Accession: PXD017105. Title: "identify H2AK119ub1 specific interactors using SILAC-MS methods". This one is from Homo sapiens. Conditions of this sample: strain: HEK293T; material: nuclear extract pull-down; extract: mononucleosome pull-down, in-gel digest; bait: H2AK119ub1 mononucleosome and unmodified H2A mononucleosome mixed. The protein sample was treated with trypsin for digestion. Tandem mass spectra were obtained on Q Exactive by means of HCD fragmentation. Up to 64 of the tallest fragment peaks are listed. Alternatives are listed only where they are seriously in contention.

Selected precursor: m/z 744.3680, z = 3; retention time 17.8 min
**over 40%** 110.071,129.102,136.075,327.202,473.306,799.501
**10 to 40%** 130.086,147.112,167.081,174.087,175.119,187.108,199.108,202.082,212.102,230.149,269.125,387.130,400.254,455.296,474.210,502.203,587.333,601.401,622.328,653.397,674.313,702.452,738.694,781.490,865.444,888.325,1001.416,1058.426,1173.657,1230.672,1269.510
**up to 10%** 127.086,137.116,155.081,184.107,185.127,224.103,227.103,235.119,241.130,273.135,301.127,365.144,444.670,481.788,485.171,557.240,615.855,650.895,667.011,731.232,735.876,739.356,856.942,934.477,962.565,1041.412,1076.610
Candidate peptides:
  NSYHPEC[Carbamidomethyl]LGPNYPTKPTKK (confidence 99%)
Precursor error: -0.9 ppm; Share of listed intensity explained: 88%; Bond coverage: 13 of 18; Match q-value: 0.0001; Source protein: Histone-lysine N-methyltransferase 2A (KMT2A, Q03164); Neutral mass: 2230.082 Da
Fragment assignments:
- y7, 799.50
- Imm-Y, 136.08
- y1-H2O, 129.10
- Imm-H, 110.07
- y4, 473.31
- PTK internal, 327.20
- PN internal, 212.10
- b9, 1058.43
- b4, 502.20
- y1-NH3, 130.09
- y7^2, 400.25
- PT internal, 199.11
- y1, 147.11
- y15^2, 865.44
- b7, 888.33
- GPN internal, 269.13
- a4, 474.21
- b8, 1001.42
- y4-H2O, 455.30
- PTKPTK internal, 653.40
- b2, 202.08
- PEC[Carbamidomethyl] internal, 387.13
- TK internal, 230.15
- precursor-NH3^3, 738.69
- y7-H2O, 781.49
- y10, 1173.66
- y10^2, 587.33
- b11, 1269.51
- y6, 702.45
- y11, 1230.67
- y5, 601.40
- a2, 174.09
- GP internal, 155.08
- y9, 1076.61
- y8, 962.57
- b9-NH3, 1041.41
- PN-CO internal, 184.11
- HP internal, 235.12
- b7^2, 444.67
- b4-NH3, 485.17
- YH internal, 301.13
- y8^2, 481.79
- b3, 365.14
- PEC[Carbamidomethyl]LG internal, 557.24
- y15-NH3^2, 856.94
- YH-CO internal, 273.14
- PE internal, 227.10
- GP-CO internal, 127.09